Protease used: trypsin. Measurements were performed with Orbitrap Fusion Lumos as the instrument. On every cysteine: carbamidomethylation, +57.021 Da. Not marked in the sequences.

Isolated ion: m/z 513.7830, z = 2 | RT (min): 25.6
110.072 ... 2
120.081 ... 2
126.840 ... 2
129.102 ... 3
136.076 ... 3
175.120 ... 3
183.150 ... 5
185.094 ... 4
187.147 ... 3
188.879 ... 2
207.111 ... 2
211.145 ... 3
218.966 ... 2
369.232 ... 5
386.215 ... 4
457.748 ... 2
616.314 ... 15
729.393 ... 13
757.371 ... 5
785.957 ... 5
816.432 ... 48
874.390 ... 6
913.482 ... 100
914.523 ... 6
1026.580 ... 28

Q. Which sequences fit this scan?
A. IPSITENPR
Reliability: firm
Alternatives: n/a

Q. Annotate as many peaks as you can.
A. 175.120 y1, 386.215 y3, 616.314 y5, 729.393 y6, 816.432 y7, 913.482 y8, 211.145 b2, 183.150 a2, 185.094 internal-PS